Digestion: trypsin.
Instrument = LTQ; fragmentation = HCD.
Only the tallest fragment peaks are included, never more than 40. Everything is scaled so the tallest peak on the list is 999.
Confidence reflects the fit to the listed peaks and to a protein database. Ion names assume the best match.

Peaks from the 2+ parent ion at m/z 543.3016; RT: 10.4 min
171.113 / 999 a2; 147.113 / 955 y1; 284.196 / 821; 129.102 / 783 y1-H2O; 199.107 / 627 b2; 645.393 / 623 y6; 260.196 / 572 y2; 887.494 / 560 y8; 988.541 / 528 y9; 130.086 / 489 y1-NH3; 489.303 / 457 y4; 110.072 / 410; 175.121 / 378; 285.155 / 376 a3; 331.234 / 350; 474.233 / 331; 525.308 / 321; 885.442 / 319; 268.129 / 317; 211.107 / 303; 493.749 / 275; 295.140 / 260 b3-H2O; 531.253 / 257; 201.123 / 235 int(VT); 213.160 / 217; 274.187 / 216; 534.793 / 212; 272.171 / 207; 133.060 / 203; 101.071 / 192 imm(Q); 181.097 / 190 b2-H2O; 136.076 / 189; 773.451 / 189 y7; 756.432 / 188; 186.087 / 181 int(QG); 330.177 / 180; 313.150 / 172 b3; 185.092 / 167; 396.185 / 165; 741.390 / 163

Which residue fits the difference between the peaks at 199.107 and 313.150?
The match is asparagine (N): gap 114.043, residue mass 114.043.

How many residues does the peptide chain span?
10 residues.

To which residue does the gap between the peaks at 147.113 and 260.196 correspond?
Between the peaks lies a gap of 113.083, matching leucine or isoleucine (L/I), for which the residue mass is 113.084.

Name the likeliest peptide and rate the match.
PTNQGVTQLK - 99%